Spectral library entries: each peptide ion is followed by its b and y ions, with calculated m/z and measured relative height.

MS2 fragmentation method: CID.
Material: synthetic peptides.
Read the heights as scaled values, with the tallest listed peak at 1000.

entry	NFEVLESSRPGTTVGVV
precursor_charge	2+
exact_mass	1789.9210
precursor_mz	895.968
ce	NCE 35
Peak  mass/charge  relative abundance  Ion
1  262.119  2  b2
2  274.176  2  y3
3  373.245  5  y4
4  391.161  8  b3
5  443.261  1  y9^2
6  474.292  10  y5
7  490.230  18  b4
8  530.293  6  y11^2
9  575.340  6  y6
10  580.291  6  b10^2
11  603.314  16  b5
12  632.361  3  y7
13  651.357  6  y13^2
14  659.325  17  b12^2
15  700.891  16  y14^2
16  709.849  9  b13^2
17  729.414  770  y8
18  732.356  39  b6
19  759.383  69  b14^2
20  765.412  20  y15^2
21  787.894  147  b15^2
22  819.388  46  b7
23  837.428  458  b16^2
24  838.946  36  y16^2
25  885.515  29  y9
26  906.420  6  b8
27  972.547  36  y10
28  1059.579  48  y11
29  1062.521  1000  b9
30  1159.574  4  b10
31  1188.622  29  y12
32  1216.596  9  b11
33  1301.706  25  y13
34  1317.643  33  b12
35  1400.774  9  y14
36  1418.691  16  b13
37  1517.759  29  b14
38  1529.817  1  y15
39  1574.781  5  b15
40  1673.849  1  b16
41  1676.885  1  y16

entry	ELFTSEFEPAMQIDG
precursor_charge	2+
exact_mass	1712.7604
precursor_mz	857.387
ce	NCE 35
Peak  mass/charge  relative abundance  Ion
1  243.134  5  b2
2  304.150  9  y3
3  390.202  10  b3
4  432.209  53  y4
5  491.250  18  b4
6  563.249  29  y5
7  578.282  15  b5
8  634.286  15  y6
9  707.325  85  b6
10  731.339  956  y7
11  983.436  1000  b8
12  1007.450  104  y9
13  1080.488  22  b9
14  1136.493  31  y10
15  1151.526  66  b10
16  1223.525  35  y11
17  1282.566  143  b11
18  1324.573  30  y12
19  1410.625  114  b12
20  1471.641  1  y13
21  1523.709  20  b13
22  1584.725  1  y14

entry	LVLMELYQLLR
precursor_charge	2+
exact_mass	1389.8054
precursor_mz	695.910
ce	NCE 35
Peak  mass/charge  relative abundance  Ion
1  213.160  146  b2
2  288.203  632  y2
3  326.244  212  b3
4  401.287  474  y3
5  403.250  187  y6^2
6  457.284  256  b4
7  467.771  70  y7^2
8  529.346  699  y4
9  533.292  250  y8^2
10  586.327  356  b5
11  589.834  851  y9^2
12  639.368  250  y10^2
13  692.409  17  y5
14  699.411  51  b6
15  805.493  625  y6
16  862.474  359  b7
17  934.536  1000  y7
18  990.533  323  b8
19  1065.576  674  y8
20  1103.617  731  b9
21  1178.660  717  y9
22  1216.701  728  b10
23  1277.729  14  y10

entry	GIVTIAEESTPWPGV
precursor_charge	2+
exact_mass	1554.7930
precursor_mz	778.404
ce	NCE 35
Peak  mass/charge  relative abundance  Ion
1  270.181  19  b3
2  272.160  780  y3
3  371.229  58  b4
4  458.240  19  y4
5  484.313  123  b5
6  555.293  380  y5
7  555.350  380  b6
8  656.340  477  y6
9  684.393  558  b7
10  743.372  281  y7
11  813.435  215  b8
12  872.415  799  y8
13  900.467  253  b9
14  1001.457  393  y9
15  1001.515  393  b10
16  1072.495  351  y10
17  1098.568  6  b11
18  1185.579  77  y11
19  1284.647  1000  b12
20  1286.626  168  y12
21  1385.695  2  y13

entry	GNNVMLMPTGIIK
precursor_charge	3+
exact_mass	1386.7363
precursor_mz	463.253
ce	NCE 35
Peak  mass/charge  relative abundance  Ion
1  147.113  12  y1
2  172.072  69  b2
3  187.144  39  y3^2
4  260.197  9  y2
5  266.179  3  y5^2
6  286.115  55  b3
7  314.705  298  y6^2
8  373.281  24  y3
9  380.225  133  y7^2
10  385.183  619  b4
11  430.302  40  y4
12  502.288  192  y9^2
13  516.224  215  b5
14  531.350  48  y5
15  551.822  45  y10^2
16  628.403  519  y6
17  629.308  1000  b6
18  759.443  49  y7
19  760.348  184  b7
20  857.401  4  b8
21  1003.568  2  y9
22  1128.554  1  b11

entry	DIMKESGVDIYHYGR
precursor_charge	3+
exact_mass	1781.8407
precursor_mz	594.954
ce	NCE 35
Peak  mass/charge  relative abundance  Ion
1  175.119  39  y1
2  198.106  8  y3^2
3  229.118  118  b2
4  232.140  43  y2
5  266.635  109  y4^2
6  309.152  30  b5^2
7  348.167  204  y5^2
8  360.159  49  b3
9  381.179  20  b7^2
10  395.204  337  y3
11  404.709  325  y6^2
12  462.222  207  y7^2
13  488.226  72  b9^2
14  488.254  72  b4
15  511.756  109  y8^2
16  532.263  724  y4
17  540.267  165  y9^2
18  583.783  1000  y10^2
19  617.296  109  b5
20  626.300  50  b11^2
21  648.304  443  y11^2
22  694.829  121  b12^2
23  695.326  596  y5
24  704.328  181  b6
25  712.352  716  y12^2
26  761.350  208  b7
27  776.361  379  b13^2
28  777.872  897  y13^2
29  804.872  61  b14^2
30  808.410  128  y6
31  834.414  21  y14^2
32  860.418  93  b8
33  923.437  131  y7
34  975.445  366  b9
35  1022.505  16  y8
36  1079.527  16  y9
37  1088.529  104  b10
38  1166.559  23  y10
39  1251.593  54  b11
40  1295.601  13  y11

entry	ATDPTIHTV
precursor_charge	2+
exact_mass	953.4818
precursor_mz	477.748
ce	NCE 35
Peak  mass/charge  relative abundance  Ion
1  173.092  212  b2
2  219.134  23  y2
3  235.142  6  y4^2
4  285.666  6  y5^2
5  288.119  233  b3
6  334.192  138  y6^2
7  356.193  117  y3
8  368.685  5  b7^2
9  385.172  16  b4
10  391.706  482  y7^2
11  419.209  47  b8^2
12  442.230  57  y8^2
13  469.277  378  y4
14  486.219  9  b5
15  570.325  50  y5
16  599.304  81  b6
17  667.377  1000  y6
18  736.362  26  b7
19  782.404  785  y7
20  837.410  15  b8
21  883.452  7  y8

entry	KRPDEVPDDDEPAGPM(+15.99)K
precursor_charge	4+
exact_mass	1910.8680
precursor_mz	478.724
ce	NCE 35
Peak  mass/charge  relative abundance  Ion
1  147.113  6  y1
2  196.104  3  y3^2
3  224.615  8  y4^2
4  242.470  1  b6^3
5  249.145  4  b4^2
6  260.133  1  y5^2
7  285.203  1  b2
8  294.148  3  y2
9  308.660  1000  y6^2
10  313.163  1  b8^3
11  351.505  11  b9^3
12  363.201  109  b6^2
13  373.181  20  y7^2
14  382.256  3  b3
15  389.847  57  b10^3
16  391.201  52  y3
17  411.727  13  b7^2
18  430.695  18  y8^2
19  432.862  302  b11^3
20  448.222  161  y4
21  465.213  60  b12^3
22  469.241  47  b8^2
23  488.208  3  y9^2
24  488.892  57  b13^3
25  497.283  4  b4
26  507.899  50  b14^3
27  519.260  108  y5
28  526.754  146  b9^2
29  540.250  15  b15^3
30  545.721  2  y10^2
31  584.267  565  b10^2
32  589.261  79  b16^3
33  594.248  16  y11^2
34  595.265  4  y16^3
35  616.312  452  y6
36  626.326  3  b5
37  648.789  921  b11^2
38  697.315  13  b12^2
39  708.303  4  y13^2
40  725.394  9  b6
41  732.834  18  b13^2
42  745.355  8  y7
43  761.344  6  b14^2
44  765.817  1  y14^2
45  860.382  3  y8
46  883.388  1  b16^2

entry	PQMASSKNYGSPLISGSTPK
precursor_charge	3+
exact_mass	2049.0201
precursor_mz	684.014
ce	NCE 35
Peak  mass/charge  relative abundance  Ion
1  216.626  1  y4^2
2  226.119  138  b2
3  244.166  40  y2
4  245.137  7  y5^2
5  345.195  12  y7^2
6  345.213  12  y3
7  357.159  87  b3
8  365.681  6  b7^2
9  428.196  82  b4
10  432.245  27  y4
11  450.263  282  y9^2
12  489.267  92  y5
13  493.779  15  y10^2
14  504.234  31  b9^2
15  515.228  70  b5
16  522.290  8  y11^2
17  532.745  34  b10^2
18  576.261  333  b11^2
19  576.299  333  y6
20  602.260  40  b6
21  624.788  27  b12^2
22  660.843  18  y13^2
23  689.383  119  y7
24  724.891  37  y14^2
25  730.355  66  b7
26  737.872  53  b14^2
27  768.407  73  y15^2
28  781.388  22  b15^2
29  802.467  92  y8
30  809.898  10  b16^2
31  811.923  124  y16^2
32  844.398  28  b8
33  847.441  249  y17^2
34  853.414  11  b17^2
35  899.520  437  y9
36  903.938  222  b18^2
37  912.962  1000  y18^2
38  952.465  4  b19^2
39  976.991  105  y19^2
40  986.552  72  y10
41  1007.461  23  b9
42  1043.573  126  y11
43  1064.483  36  b10
44  1151.515  176  b11
45  1206.636  43  y12
46  1248.568  3  b12
47  1320.679  23  y13
48  1361.652  3  b13
49  1474.736  1  b14
50  1535.806  3  y15

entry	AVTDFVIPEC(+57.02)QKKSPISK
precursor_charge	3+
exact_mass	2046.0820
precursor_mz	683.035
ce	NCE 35
Peak  mass/charge  relative abundance  Ion
1  234.145  2  y2
2  266.160  1  y5^2
3  272.160  24  b3
4  330.208  2  y6^2
5  347.229  1  y3
6  387.187  29  b4
7  394.255  3  y7^2
8  444.282  7  y4
9  458.285  2  y8^2
10  531.314  14  y5
11  534.256  91  b5
12  538.300  26  y9^2
13  602.821  8  y10^2
14  633.324  111  b6
15  651.348  823  y11^2
16  659.409  47  y6
17  694.848  2  b12^2
18  707.890  634  y12^2
19  746.408  89  b7
20  757.424  682  y13^2
21  758.895  55  b13^2
22  787.504  2  y7
23  802.411  4  b14^2
24  830.958  417  y14^2
25  843.461  5  b8
26  888.472  324  y15^2
27  907.479  5  b16^2
28  915.562  5  y8
29  938.995  1000  y16^2
30  950.995  9  b17^2
31  972.504  3  b9
32  988.530  5  y17^2
33  1075.593  2  y9
34  1132.534  1  b10
35  1204.635  1  y10
36  1301.688  8  y11
37  1414.772  1  y12

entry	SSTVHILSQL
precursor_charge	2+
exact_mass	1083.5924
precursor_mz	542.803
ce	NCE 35
Peak  mass/charge  relative abundance  Ion
1  175.071  18  b2
2  260.160  98  y2
3  276.119  6  b3
4  313.169  10  b6^2
5  347.193  413  y3
6  355.713  24  y6^2
7  369.711  20  b7^2
8  375.187  9  b4
9  405.248  2  y7^2
10  413.227  42  b8^2
11  455.771  62  y8^2
12  460.277  86  y4
13  477.256  918  b9^2
14  499.287  26  y9^2
15  512.246  96  b5
16  573.361  42  y5
17  625.330  131  b6
18  710.420  74  y6
19  738.414  1000  b7
20  809.488  30  y7
21  825.446  268  b8
22  910.536  64  y8
23  953.505  200  b9
24  997.568  1  y9

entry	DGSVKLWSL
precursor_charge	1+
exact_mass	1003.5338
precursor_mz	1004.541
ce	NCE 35
Peak  mass/charge  relative abundance  Ion
1  359.156  47  b4
2  405.213  6  y3
3  487.251  96  b5
4  518.297  9  y4
5  600.335  496  b6
6  646.392  164  y5
7  745.461  51  y6
8  786.414  1000  b7
9  832.493  31  y7
10  873.446  546  b8
11  889.514  401  y8